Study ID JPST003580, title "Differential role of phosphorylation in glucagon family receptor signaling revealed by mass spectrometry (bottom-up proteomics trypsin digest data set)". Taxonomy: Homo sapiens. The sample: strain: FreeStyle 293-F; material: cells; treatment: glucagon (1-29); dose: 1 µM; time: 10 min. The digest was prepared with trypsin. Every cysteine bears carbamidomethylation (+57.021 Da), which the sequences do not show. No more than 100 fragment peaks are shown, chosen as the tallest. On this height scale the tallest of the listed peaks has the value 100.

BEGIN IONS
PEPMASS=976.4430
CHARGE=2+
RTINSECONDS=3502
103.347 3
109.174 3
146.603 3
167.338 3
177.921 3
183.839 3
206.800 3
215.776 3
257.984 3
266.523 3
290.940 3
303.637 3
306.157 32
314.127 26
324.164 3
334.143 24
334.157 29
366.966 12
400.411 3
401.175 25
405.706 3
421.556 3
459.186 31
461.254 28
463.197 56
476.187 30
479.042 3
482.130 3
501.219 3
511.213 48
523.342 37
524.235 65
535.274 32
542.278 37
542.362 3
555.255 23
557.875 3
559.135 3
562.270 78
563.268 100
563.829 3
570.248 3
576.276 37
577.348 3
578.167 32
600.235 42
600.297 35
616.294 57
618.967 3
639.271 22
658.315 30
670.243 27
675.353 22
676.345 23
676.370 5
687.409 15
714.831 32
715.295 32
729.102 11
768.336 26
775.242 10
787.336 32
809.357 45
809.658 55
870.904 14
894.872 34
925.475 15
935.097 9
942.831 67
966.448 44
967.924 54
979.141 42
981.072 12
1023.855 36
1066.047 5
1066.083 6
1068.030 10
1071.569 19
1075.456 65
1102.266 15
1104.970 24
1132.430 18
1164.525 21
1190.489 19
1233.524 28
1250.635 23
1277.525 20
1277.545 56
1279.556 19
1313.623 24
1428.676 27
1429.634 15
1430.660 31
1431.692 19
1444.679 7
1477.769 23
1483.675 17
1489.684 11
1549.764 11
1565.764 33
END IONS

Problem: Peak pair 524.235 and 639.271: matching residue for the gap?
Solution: The two peaks differ by 115.036; this matches aspartate (D), residue mass 115.027.

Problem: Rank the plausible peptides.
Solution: FWEVISDEHGIDPTGSY
P(correct): 99%

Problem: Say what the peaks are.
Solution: 306.157 a2; 334.157 b2; 463.197 b3; 524.235 y5; 562.270 b4; 639.271 y6; 675.353 b5; 714.831 b12^2; 809.357 y8; 967.924 precursor-17^2; 1075.456 y10; 1190.489 y11; 1277.525 y12; 1313.623 b11; 1489.684 y14